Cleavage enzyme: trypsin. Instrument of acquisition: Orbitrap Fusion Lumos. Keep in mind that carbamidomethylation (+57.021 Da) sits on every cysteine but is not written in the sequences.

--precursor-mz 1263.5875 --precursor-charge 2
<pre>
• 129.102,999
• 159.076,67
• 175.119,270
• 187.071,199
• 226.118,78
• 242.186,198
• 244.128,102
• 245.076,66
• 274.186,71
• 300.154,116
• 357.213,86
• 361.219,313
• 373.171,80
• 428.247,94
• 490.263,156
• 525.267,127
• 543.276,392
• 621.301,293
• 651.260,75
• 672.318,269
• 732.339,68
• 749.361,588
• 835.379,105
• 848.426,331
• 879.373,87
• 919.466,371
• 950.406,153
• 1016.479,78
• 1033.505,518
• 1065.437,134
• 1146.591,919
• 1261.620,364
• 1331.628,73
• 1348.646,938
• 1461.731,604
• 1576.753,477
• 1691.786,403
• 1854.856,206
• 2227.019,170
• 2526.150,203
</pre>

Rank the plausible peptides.
DALKDEYDDLSDLNAVQMESVR
Chance of being right: 99%

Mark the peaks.
159.08 [a2], 175.12 [y1], 187.07 [b2], 242.19 [internal LK], 244.13 [internal KD], 245.08 [internal DE], 274.19 [y2], 300.15 [b3], 357.21 [internal LKD], 361.22 [y3], 373.17 [internal KDE], 428.25 [b4], 490.26 [y4], 525.27 [b5-H2O], 543.28 [b5], 621.30 [y5], 672.32 [b6], 732.34 [y6-NH3], 749.36 [y6], 835.38 [b7], 848.43 [y7], 919.47 [y8], 950.41 [b8], 1016.48 [y9-NH3], 1033.51 [y9], 1065.44 [b9], 1146.59 [y10], 1261.62 [y11], 1331.63 [y12-NH3], 1348.65 [y12], 1461.73 [y13], 1576.75 [y14], 1691.79 [y15], 1854.86 [y16], 2227.02 [y19], 2526.15 [p]

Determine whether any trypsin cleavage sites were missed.
Count: 1. Location: after K4.

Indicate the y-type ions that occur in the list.
y1, y2, y3, y4, y5, y6, y7, y8, y9, y10, y11, y12, y13, y14, y15, y16 and y19.

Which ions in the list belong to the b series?
b2, b3, b4, b5, b6, b7, b8 and b9.

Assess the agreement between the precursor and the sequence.
Calculated m/z: 1263.5869; error: +0.5 ppm.